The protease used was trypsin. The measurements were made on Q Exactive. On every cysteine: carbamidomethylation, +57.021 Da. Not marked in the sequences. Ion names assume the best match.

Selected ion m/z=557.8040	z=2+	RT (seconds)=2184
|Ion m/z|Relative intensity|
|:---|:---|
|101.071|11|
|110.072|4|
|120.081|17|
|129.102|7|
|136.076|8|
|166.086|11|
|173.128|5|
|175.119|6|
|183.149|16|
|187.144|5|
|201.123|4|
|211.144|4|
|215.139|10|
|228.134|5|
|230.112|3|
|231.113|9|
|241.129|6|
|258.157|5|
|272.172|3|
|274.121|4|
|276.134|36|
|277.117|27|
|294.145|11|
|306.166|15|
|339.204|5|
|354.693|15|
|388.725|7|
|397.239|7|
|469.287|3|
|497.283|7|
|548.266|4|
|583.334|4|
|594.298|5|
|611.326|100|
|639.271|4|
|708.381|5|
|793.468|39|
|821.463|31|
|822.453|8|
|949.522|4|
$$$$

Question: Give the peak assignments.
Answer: 101.071 -> imm(Q), 120.081 -> imm(F), 166.086 -> y1, 183.149 -> PI-CO internal, 211.144 -> PI internal, 241.129 -> b2-NH3, 258.157 -> b2, 276.134 -> y2-H2O, 277.117 -> y2-NH3, 294.145 -> y2, 306.166 -> b6++, 339.204 -> PIQ internal, 354.693 -> b7++, 469.287 -> a5, 497.283 -> b5, 583.334 -> a6, 594.298 -> b6-NH3, 611.326 -> b6, 708.381 -> b7, 793.468 -> a8, 821.463 -> b8, 949.522 -> b9

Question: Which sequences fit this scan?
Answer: TRPAANPIQF
ID confidence: 99%

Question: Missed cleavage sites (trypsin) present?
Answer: No site was missed.

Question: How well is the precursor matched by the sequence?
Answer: Against the calculated m/z of 557.8038, the error is +0.3 ppm.